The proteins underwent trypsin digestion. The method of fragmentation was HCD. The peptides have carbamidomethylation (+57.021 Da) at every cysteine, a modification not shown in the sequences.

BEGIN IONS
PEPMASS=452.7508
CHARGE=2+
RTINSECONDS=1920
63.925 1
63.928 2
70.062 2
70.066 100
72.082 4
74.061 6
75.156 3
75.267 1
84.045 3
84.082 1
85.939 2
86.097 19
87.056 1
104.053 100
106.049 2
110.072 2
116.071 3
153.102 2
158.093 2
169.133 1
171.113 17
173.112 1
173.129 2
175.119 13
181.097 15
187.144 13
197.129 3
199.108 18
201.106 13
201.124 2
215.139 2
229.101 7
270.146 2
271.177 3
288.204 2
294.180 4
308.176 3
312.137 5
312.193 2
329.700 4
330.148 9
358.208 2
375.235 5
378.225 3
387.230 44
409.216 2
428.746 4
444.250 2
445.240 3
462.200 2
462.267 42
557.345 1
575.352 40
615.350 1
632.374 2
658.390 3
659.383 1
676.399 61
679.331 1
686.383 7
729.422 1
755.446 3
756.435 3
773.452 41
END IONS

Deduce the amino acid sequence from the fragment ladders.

Precursor: m/z 452.7508; charge: 2+; neutral mass: 903.487 Da.

y-ion ladder, read starting at the C-terminus, from H2O plus a proton (19.018):
y1 175.119: +156.101 = R
y2 288.204: +113.085 = L/I
y3 375.235: +87.031 = S
y4 462.267: +87.032 = S
y5 575.352: +113.085 = L/I
y6 676.399: +101.047 = T
y7 773.452: +97.053 = P
Gap from the last y ion to MH+: 131.04 = M

From the N-terminus, the b series, with one proton (1.007) as its origin:
b2 229.101: +228.094 = a gap that fits D + L/I, or E + V, or M + P, or N + N (order open)
b3 330.148: +101.047 = T

So the match is MPTISSIR, and its mass works out to 903.485 Da. The steps do not tell L from I, so the letters chosen there are not shown by the ladders.

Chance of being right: 99%
Identified fragments:
  70.066 imm. P
  74.061 imm. T
  86.097 imm. L/I
  104.053 imm. M
  158.093 y1-NH3
  171.113 int PT-CO
  173.129 int IS-CO
  175.119 y1
  181.097 int PT-H2O
  187.144 int TI-CO
  197.129 int TI-H2O
  199.108 int PT
  201.106 a2
  201.124 int IS
  215.139 int TI
  229.101 b2
  271.177 y2-NH3
  288.204 y2
  294.180 int PTI-H2O
  312.137 b3-H2O
  312.193 int PTI
  329.700 y6-H2O^2+
  330.148 b3
  358.208 y3-NH3
  375.235 y3
  378.225 y7-H2O^2+
  387.230 y7^2+
  445.240 y4-NH3
  462.267 y4
  557.345 y5-H2O
  575.352 y5
  658.390 y6-H2O
  676.399 y6
  755.446 y7-H2O
  773.452 y7